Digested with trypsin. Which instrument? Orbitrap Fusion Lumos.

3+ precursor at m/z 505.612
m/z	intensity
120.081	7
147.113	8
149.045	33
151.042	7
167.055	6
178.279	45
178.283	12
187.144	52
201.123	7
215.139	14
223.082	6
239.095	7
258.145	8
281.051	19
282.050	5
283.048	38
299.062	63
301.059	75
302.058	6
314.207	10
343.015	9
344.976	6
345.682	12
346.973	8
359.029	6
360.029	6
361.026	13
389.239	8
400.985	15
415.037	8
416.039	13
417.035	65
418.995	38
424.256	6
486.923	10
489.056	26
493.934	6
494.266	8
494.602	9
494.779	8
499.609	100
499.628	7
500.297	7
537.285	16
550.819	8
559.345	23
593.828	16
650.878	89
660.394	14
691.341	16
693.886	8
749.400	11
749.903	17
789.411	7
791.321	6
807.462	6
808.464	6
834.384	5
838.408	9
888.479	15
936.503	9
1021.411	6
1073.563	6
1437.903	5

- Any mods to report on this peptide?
  None to report.

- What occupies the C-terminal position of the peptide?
  Lysine, symbol K.

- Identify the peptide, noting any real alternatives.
  QSIIHEFTGLLEK (very high)

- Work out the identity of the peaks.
  499.609 = precursor-18^3, 559.345 = y5, 593.828 = y10^2, 537.285 = y9^2, 691.341 = b6-17, 660.394 = y6, 345.682 = b6-18^2, 314.207 = SII internal, 936.503 = y8, 838.408 = b7-17, 693.886 = y12^2, 147.113 = y1, 258.145 = y2-18, 389.239 = y3, 120.081 = immonium F, 1073.563 = y9, 807.462 = y7, 424.256 = b4-18